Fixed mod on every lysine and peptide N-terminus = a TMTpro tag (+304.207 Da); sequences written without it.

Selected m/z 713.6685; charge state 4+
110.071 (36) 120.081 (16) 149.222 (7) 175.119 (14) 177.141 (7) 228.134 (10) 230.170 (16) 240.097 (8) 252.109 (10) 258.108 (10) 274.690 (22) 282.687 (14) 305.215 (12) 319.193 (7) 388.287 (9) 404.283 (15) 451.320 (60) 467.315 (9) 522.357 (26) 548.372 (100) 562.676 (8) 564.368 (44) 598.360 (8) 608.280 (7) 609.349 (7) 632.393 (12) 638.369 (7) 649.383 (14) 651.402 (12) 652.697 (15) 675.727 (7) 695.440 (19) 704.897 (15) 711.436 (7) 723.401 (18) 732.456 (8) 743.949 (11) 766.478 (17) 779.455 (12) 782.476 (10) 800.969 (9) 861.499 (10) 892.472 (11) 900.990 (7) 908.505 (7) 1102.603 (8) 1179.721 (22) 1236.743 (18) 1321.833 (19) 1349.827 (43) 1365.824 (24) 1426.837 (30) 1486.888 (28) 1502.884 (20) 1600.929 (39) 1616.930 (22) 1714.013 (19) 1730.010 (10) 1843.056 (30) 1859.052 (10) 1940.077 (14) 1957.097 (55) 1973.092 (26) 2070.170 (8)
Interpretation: VIDKDGIHNLENIAFP(ox)K
Probability: 40%
Alternatives: another sequence or form (prob. 60%)
Measured neutral mass: 2850.645 Da
Labelled peaks:
110.07	immonium H
120.08	immonium F
228.13	internal-NL
252.11	internal-HN
282.69	y2^2+
305.22	intact tag
404.28	b1
451.32	y1
564.37	y2
632.39	b3
711.44	y3
743.95	b8^2+
782.48	y4
800.97	b9^2+
1179.72	b5
1236.74	b6
1321.83	a7
1349.83	b7
1486.89	b8
1600.93	b9
1714.01	b10
1843.06	b11
1940.08	b12-NH3
1957.10	b12
2070.17	b13

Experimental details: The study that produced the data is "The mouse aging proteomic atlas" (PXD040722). The analysed material came from Mus musculus. Proteomic atlas of aging across eight mouse tissues (aorta, brain, heart, kidney, liver, lung, gastrocnemius muscle, abdominal skin) from male mice aged 6, 15, 24 and 30 months, with 4 biological replicates per age. Whole-tissue lysates and, for five tissues, a low-soluble protein-enriched fraction were analysed with TMT16plex labelling, so each multiplexed run combines all ages. Sample details: strain: C57BL/6J; genotype: wild type; mixed in run: ages 6, 15, 24 and 30 months. The peptides come from proteins digested with trypsin. The mass spectrometer was Orbitrap Fusion Lumos.